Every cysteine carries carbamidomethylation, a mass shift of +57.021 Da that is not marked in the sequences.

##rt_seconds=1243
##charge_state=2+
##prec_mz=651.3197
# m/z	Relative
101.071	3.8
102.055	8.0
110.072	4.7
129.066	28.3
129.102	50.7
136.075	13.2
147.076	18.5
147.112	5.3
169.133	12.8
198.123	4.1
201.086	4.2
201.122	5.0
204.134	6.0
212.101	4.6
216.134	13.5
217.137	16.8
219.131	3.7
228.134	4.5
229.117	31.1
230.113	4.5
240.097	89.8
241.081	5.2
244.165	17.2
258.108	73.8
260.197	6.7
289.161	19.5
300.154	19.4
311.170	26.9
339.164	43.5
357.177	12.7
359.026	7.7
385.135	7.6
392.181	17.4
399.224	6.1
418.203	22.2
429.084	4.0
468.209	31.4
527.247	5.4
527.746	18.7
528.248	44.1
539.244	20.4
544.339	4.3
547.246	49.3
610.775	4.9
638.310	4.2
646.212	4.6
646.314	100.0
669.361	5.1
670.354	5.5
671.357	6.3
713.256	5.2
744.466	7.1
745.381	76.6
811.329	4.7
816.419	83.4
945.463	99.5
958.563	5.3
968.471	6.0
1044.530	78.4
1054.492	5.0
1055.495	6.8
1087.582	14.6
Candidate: EQVEAVVEEGGR - 0.99
Elemental formula: C53H88N16O22
Share of listed intensity explained: 68%
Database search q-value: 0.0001
Taxon: Nezara viridula
Observed mass: 1300.625 Da
Residues whose order the peaks leave open: E1-Q2, G10-R12
Identified fragments:
mz,ion
289.161,y3
418.203,y4
547.246,y5
646.314,y6
745.381,y7
816.419,y8
945.463,y9
1044.530,y10
258.108,b2
357.177,b3
240.097,b2-18
241.081,b2-17
339.164,b3-18
468.209,b4-18
539.244,b5-18
638.310,b6-18
102.055,a1
230.113,a2
201.086,int. EA
201.122,int. VE-28
228.134,int. QV
229.117,int. VE
300.154,int. VEA
399.224,int. VEAV
101.071,Imm-Q

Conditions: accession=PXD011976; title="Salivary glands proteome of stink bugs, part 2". The biological source of the sample is Nezara viridula. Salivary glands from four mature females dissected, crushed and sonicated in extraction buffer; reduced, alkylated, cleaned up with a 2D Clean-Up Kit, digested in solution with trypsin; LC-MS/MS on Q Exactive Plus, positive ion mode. The sample: material: salivary glands; sex and stage: mature female; extract: soluble protein extract, trypsin digest. Digestion was done with trypsin. The spectra were recorded on Q Exactive Plus.